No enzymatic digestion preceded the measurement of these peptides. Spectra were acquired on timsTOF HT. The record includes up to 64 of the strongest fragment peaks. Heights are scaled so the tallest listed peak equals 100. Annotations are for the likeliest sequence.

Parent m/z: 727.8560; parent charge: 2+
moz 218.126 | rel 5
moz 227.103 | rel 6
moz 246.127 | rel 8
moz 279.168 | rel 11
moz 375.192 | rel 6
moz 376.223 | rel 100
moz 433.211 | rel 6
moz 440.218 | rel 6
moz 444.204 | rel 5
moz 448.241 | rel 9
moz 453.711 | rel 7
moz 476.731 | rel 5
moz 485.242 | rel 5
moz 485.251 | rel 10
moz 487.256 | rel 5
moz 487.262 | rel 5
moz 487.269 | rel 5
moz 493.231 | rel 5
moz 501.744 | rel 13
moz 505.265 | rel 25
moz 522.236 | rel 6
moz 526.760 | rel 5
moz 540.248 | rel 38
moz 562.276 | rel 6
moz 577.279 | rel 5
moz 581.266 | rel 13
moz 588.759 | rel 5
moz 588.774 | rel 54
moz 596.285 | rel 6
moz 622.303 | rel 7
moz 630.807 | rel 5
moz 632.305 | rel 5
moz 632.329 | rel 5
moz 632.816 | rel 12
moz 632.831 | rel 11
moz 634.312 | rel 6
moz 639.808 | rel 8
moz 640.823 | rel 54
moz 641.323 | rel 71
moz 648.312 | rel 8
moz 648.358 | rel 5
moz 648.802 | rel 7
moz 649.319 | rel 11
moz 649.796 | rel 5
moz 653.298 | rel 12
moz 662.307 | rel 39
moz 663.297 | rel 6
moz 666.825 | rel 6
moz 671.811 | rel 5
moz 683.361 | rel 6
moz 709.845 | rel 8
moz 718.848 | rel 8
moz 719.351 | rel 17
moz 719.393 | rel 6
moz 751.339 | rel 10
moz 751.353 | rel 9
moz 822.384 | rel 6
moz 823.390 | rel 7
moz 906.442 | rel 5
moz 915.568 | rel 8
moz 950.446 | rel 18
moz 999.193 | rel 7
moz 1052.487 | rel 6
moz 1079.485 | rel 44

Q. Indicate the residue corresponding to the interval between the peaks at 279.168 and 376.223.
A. A residue mass of 97.053, that of proline (P), matches the observed gap of 97.055.

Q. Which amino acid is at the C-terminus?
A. L/I (leucine or isoleucine).

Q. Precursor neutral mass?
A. 1453.697 Da, obtained as 2 × (m/z − 1.00728).

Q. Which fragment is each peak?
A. 279.168 is y2 +FL; 376.223 is y3 +P; 505.265 is y4 +E; 640.823 is y11^2+; 485.251 is b5; 622.303 is b6 +H; 751.353 is b7 +E; 822.384 is b8 +A; 950.446 is b9 +Q; 1079.485 is b10 +E; 540.248 is b10^2+; 588.774 is b11^2+ +P; 662.307 is b12^2+ +F; 487.256 is y4-H2O; 476.731 is y8-H2O^2+; 632.305 is y11-NH3^2+; 653.298 is b12-H2O^2+; 718.848 is parent-H2O^2+; 719.351 is parent-NH3^2+; 227.103 is internal-EP; 448.241 is internal-PGRH; 641.323 is y11^2+ 13C

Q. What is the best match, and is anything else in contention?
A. SSPGRHEAQEPFL (confident, 99%)

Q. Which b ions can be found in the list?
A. b5, b6, b7, b8, b9, b10, b11 and b12.

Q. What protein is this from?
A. Tripeptidyl-peptidase 1 (Tpp1, O89023), residues 292 to 304 (not unique: other genes encoding it, 1).

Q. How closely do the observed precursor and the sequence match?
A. m/z calculated: 727.8548. Resulting error: +1.7 ppm.

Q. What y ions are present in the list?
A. y2, y3, y4 and y11.